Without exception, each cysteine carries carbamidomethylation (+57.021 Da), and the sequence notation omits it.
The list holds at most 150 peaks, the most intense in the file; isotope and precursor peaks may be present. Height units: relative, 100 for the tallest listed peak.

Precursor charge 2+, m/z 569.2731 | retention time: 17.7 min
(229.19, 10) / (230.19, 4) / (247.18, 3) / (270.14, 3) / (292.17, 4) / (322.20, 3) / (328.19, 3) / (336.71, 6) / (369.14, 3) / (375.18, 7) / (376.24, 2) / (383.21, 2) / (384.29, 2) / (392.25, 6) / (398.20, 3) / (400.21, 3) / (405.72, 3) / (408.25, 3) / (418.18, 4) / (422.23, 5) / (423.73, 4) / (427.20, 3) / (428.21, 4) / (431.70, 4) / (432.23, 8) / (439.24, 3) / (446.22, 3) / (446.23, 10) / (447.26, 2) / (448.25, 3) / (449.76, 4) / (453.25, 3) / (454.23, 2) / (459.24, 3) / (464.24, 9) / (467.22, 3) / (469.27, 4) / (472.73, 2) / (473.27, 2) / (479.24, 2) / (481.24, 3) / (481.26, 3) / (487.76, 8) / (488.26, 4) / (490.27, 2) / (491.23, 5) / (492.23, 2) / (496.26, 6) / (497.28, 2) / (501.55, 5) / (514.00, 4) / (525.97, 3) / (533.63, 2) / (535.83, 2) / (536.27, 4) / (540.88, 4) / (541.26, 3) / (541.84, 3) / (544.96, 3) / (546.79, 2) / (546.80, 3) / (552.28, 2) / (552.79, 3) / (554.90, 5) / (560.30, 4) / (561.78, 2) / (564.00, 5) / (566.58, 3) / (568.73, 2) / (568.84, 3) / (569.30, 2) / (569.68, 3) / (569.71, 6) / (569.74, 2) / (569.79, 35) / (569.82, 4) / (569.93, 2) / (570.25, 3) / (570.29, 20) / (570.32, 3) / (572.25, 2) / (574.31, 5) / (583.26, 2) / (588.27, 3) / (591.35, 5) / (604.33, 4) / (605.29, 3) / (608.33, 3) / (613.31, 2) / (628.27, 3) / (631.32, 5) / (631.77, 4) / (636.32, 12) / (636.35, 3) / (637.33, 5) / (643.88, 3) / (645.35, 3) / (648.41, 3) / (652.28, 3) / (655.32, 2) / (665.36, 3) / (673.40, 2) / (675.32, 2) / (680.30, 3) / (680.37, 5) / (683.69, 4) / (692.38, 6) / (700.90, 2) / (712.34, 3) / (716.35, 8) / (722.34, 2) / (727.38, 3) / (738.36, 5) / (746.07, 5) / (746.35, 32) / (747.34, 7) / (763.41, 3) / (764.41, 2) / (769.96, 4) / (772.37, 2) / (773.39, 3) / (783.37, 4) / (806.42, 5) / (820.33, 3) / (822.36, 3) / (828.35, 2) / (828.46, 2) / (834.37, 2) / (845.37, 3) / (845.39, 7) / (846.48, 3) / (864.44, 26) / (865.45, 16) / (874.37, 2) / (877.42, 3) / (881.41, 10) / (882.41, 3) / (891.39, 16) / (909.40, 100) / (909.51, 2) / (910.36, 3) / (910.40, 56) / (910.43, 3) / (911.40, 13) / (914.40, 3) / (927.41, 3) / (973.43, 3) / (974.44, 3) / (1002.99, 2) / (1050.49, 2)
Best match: SGETAKGDYPL
Confidence: very high
Mods: none; Elemental formula: C49H76N12O19; Precursor mass error: -2.9 ppm; Explained intensity: 33%; Cleavages seen: 8 of 10; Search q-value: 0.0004; Protein: Pyruvate kinase PKM (PKM, P14618); Protein positions: 362-372; Organism: Homo sapiens; Precursor neutral mass: 1136.532 Da; Order taken from the database: G2-E3, P10-L11
Peaks accounted for:
y2	229.19
b4	375.18
b4 13C	376.24
y3	392.25
b5-18	428.21
b5	446.23
b5 13C	447.26
b6	574.31
b7-18	613.31
b7	631.32
y6	692.38
b8	746.35
b8 13C	747.34
y7	763.41
y8	864.44
y8 13C	865.45
a9	881.41
b9-18	891.39
b9	909.40
y10	1050.49

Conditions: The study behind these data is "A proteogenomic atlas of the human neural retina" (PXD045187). The sample was sourced from Homo sapiens. The sample: material: neural retina; clinical group: healthy (no visual impairment). Proteins were proteolysed with chymotrypsin. The mass spectrometer used for acquisition was timsTOF Pro 2. Low-resolution MS/MS; allow 0.5 m/z on fragment masses.